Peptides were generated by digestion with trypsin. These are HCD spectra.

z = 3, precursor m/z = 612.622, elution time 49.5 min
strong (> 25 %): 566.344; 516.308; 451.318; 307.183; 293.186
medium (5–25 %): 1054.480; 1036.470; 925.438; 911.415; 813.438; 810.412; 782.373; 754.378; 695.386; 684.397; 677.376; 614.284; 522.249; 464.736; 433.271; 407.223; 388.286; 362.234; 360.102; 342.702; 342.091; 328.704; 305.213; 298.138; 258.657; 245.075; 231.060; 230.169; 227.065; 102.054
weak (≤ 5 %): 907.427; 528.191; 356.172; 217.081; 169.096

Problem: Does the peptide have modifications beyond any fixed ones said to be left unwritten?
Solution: Yes, this peptide carries a TMTpro tag on the N-terminus, phosphorylation on T3 and a TMTpro tag on K11.

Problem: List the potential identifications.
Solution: [TMTpro]-GAT[Phospho]PAEDDEDK[TMTpro]
Probability correct: 0.99

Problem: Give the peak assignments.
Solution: {"102.054": "imm(E)", "169.096": "PA internal", "217.081": "ED-28 internal", "227.065": "ED-18 internal", "231.060": "DD internal", "245.075": "ED internal", "298.138": "PAE internal", "305.213": "cleaved tag", "342.091": "EDD-18 internal", "360.102": "EDD internal", "362.234": "b1", "433.271": "b2", "451.318": "y1", "516.308": "b3-98", "528.191": "PAEDD internal", "566.344": "y2", "614.284": "b3", "677.376": "y3-18", "684.397": "b5-98", "695.386": "y3", "754.378": "a5", "782.373": "b5", "810.412": "y4", "813.438": "b6-98", "907.427": "y5-18", "911.415": "b6", "925.438": "y5", "1036.470": "y6-18", "1054.480": "y6"}

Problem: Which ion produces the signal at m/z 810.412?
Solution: The peak at m/z 810.412 belongs to y4, i.e. the last 4 residues (DEDK), charge 1+.

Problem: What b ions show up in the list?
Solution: b1, b2, b3, b5 and b6.

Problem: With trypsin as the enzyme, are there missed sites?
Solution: None were missed.

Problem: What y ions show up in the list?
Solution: y1, y2, y3, y4, y5 and y6.